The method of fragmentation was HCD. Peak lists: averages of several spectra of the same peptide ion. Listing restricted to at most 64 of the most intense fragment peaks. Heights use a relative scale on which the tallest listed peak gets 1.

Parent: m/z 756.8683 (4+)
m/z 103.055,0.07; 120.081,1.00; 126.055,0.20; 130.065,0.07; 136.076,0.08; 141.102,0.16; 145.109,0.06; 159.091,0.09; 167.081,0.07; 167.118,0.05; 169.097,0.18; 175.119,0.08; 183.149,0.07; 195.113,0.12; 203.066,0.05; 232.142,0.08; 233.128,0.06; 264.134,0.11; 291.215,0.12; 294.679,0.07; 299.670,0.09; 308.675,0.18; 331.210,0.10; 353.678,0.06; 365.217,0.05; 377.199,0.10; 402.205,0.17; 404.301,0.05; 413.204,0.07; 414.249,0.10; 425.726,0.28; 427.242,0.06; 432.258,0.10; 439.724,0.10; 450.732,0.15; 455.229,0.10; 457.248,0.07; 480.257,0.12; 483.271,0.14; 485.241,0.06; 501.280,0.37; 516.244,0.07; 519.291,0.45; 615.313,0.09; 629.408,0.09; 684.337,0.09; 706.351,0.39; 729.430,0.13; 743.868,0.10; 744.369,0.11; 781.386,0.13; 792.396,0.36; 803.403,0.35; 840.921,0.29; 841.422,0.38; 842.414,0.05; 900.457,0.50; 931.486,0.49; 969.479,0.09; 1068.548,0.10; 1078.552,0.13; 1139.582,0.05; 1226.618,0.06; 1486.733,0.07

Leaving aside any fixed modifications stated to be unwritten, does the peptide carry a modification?
Yes (an iTRAQ 4-plex tag on the N-terminus and phosphorylation on S19).

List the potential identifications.
1. [+144.1021]-SVTSPISDFPAPPPYSAVS[+79.9663]PPPEAFSR - almost certain, 99%

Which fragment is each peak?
[(120.081, "immonium F"), (136.076, "immonium Y"), (141.102, "int PA-CO"), (145.109, "cleaved tag"), (167.118, "int PP-CO"), (169.097, "int PA"), (175.119, "y1"), (195.113, "int PP"), (203.066, "int SD"), (232.142, "b1"), (331.210, "b2"), (353.678, "y6++"), (402.205, "y7++"), (413.204, "int PISD"), (414.249, "b3-H2O"), (432.258, "b3"), (450.732, "y8++"), (455.229, "int PPPY"), (480.257, "y4"), (485.241, "y9-H3PO4++"), (501.280, "b4-H2O"), (516.244, "int PPYSA"), (519.291, "b4"), (615.313, "int PPYSAV"), (706.351, "y6"), (729.430, "b6"), (743.868, "y14-H3PO4++"), (744.369, "y14-H3PO4++ 13C"), (792.396, "y15-H3PO4++"), (803.403, "y7"), (840.921, "y16-H3PO4++"), (841.422, "y16-H3PO4++ 13C"), (900.457, "y8"), (931.486, "b8"), (969.479, "y9-H3PO4"), (1068.548, "y10-H3PO4"), (1078.552, "b9"), (1139.582, "y11-H3PO4"), (1226.618, "y12-H3PO4"), (1486.733, "y14-H3PO4")]

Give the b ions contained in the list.
b1, b2, b3, b4, b6, b8 and b9.

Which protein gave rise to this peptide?
Synaptopodin-2 (Synpo2, Q91YE8), residues 600 to 626.

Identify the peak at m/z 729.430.
You are looking at b6 at m/z 729.430, which corresponds to the first 6 residues (SVTSPI), charge 1+.